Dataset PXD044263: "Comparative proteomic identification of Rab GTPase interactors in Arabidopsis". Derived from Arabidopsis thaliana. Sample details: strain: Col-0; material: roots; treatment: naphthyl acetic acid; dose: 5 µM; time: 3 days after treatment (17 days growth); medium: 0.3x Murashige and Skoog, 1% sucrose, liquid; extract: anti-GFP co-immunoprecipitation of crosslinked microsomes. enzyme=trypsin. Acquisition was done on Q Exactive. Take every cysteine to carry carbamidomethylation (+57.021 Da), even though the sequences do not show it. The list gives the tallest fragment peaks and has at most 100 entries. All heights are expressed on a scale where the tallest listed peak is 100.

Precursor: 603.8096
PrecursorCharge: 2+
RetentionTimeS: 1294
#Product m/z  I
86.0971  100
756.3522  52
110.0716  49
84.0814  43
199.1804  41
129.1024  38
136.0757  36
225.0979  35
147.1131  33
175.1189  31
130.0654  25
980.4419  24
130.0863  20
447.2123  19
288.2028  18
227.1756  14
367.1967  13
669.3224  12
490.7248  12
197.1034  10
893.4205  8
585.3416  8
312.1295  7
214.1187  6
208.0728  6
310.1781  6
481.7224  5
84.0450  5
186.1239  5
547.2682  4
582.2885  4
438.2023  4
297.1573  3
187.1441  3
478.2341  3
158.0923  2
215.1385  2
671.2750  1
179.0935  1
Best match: ILSHSSSQGYK
Chance of being right: 99%
Runners-up: nothing close
Chemical formula: C52H83N15O18
Matched intensity: 84%
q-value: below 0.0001
Measured neutral mass: 1205.605 Da
Stretches of unproven order: S7-Q8
Ion assignments: 147.1131 y1 +K, 310.1781 y2 +Y, 367.1967 y3 +G, 582.2885 y5 +SQ, 669.3224 y6 +S, 756.3522 y7 +S, 893.4205 y8 +H, 447.2123 y8^2, 980.4419 y9 +S, 490.7248 y9^2, 547.2682 y10^2 +L, 227.1756 b2 +IL, 129.1024 y1-H2O, 130.0863 y1-NH3, 478.2341 y4-NH3, 438.2023 y8-H2O^2, 481.7224 y9-H2O^2, 199.1804 a2, 197.1034 int(SH-CO), 225.0979 int(SH), 312.1295 int(SHS), 84.0450 Q-NH3 immonium, 84.0814 K-NH3 immonium, 86.0971 L/I immonium, 110.0716 H immonium, 136.0757 Y immonium